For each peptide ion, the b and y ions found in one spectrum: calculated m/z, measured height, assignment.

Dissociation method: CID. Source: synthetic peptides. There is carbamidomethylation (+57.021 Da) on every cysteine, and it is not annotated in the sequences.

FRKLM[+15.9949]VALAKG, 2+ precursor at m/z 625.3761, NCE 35
(204.1343, 55) (y2)
(230.1499, 17) (y5^2)
(275.1714, 66) (y3)
(304.1768, 26) (b2)
(346.6992, 4) (b5^2)
(353.2018, 8) (y7^2)
(388.2554, 33) (y4)
(396.2335, 7) (b6^2)
(431.7520, 66) (b7^2)
(432.2718, 66) (b3)
(459.2926, 41) (y5)
(473.7914, 8) (y9^2)
(488.2940, 93) (b8^2)
(523.8126, 337) (b9^2)
(545.3558, 29) (b4)
(558.3610, 31) (y6)
(587.8601, 999) (b10^2)
(692.3912, 32) (b5)
(705.3964, 8) (y7)
(791.4597, 61) (b6)
(818.4804, 17) (y8)
(862.4968, 125) (b7)
(946.5754, 32) (y9)
(975.5808, 263) (b8)
(1046.6179, 410) (b9)
(1102.6765, 2) (y10)
(1174.7129, 1) (b10)

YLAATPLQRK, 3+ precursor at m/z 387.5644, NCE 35
(147.1128, 36) (y1)
(216.1399, 2) (y3^2)
(272.6819, 4) (y4^2)
(277.1547, 999) (b2)
(303.2139, 13) (y2)
(348.1918, 73) (b3)
(419.2289, 10) (b4)
(431.2725, 27) (y3)
(499.3113, 578) (y9^2)
(507.7902, 6) (b9^2)
(520.2766, 6) (b5)
(544.3566, 9) (y4)
(617.3293, 5) (b6)
(641.4093, 74) (y5)
(730.4134, 1) (b7)
(742.4570, 7) (y6)
(813.4941, 2) (y7)

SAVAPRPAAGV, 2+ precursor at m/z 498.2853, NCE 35
(159.0764, 44) (b2)
(175.1077, 19) (y2)
(246.1448, 7) (y3)
(258.1448, 373) (b3)
(317.1819, 1) (y4)
(329.1819, 423) (b4)
(334.1979, 95) (y7^2)
(340.1979, 1) (b7^2)
(369.7165, 54) (y8^2)
(411.2350, 10) (b9^2)
(414.2347, 52) (y5)
(419.2507, 440) (y9^2)
(426.2347, 16) (b5)
(439.7458, 47) (b10^2)
(454.7693, 6) (y10^2)
(570.3358, 18) (y6)
(582.3358, 47) (b6)
(667.3886, 999) (y7)
(679.3886, 3) (b7)
(738.4257, 438) (y8)
(750.4257, 25) (b8)
(821.4628, 48) (b9)
(837.4941, 104) (y9)
(878.4843, 22) (b10)

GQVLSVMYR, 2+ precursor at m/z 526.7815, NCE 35
(175.1190, 22) (y1)
(186.0873, 328) (b2)
(285.1557, 423) (b3)
(328.1653, 1) (y5^2)
(338.1823, 210) (y2)
(398.2398, 311) (b4)
(434.2415, 45) (y7^2)
(469.2228, 296) (y3)
(485.2718, 141) (b5)
(498.2708, 128) (y8^2)
(568.2912, 242) (y4)
(584.3402, 140) (b6)
(655.3232, 712) (y5)
(715.3807, 101) (b7)
(768.4073, 999) (y6)
(867.4757, 589) (y7)
(878.4440, 53) (b8)